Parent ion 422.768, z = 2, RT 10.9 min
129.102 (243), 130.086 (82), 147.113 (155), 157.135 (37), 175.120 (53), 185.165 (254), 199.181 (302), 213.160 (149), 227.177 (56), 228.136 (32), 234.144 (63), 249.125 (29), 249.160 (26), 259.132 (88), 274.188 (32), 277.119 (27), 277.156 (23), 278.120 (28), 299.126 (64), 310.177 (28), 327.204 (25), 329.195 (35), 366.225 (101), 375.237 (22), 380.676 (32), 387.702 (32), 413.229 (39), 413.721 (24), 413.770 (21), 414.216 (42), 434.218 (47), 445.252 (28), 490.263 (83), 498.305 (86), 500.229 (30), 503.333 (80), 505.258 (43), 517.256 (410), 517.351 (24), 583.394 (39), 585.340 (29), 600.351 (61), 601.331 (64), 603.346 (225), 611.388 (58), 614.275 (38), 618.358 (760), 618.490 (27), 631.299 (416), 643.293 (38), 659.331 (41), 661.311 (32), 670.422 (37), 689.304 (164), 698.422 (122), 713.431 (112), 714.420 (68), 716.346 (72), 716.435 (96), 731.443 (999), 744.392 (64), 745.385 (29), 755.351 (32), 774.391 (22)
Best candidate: ILDRISK
Confidence in the match: 0.99
Modified residues: none; Molecular formula: C37H69N11O11; Theoretical neutral mass: 843.5178 Da; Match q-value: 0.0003; Protein: Methanogenesis marker protein 6 (MMP0337, Q6M0D4); Organism: Methanococcus maripaludis; Measured neutral mass: 843.521 Da
Peak labels: 147.11 -> y1 | 234.14 -> y2 | 503.33 -> y4 | 618.36 -> y5 | 731.44 -> y6 | 366.23 -> y6^2 | 227.18 -> b2 | 498.31 -> b4 | 611.39 -> b5 | 698.42 -> b6 | 129.10 -> y1-18 | 130.09 -> y1-17 | 600.35 -> y5-18 | 601.33 -> y5-17 | 713.43 -> y6-18 | 714.42 -> y6-17 | 199.18 -> a2 | 583.39 -> a5 | 670.42 -> a6

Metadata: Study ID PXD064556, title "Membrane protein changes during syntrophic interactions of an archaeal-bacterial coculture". Species listed for the study: Nitratidesulfovibrio vulgaris str. Hildenborough and Methanococcus maripaludis S2. Sample conditions: treatment: monoculture; material: whole cells; medium: CCMA medium, anaerobic, 37 °C; time: stationary phase. Protein cleavage by trypsin. Setup: Orbitrap Exploris 480, HCD.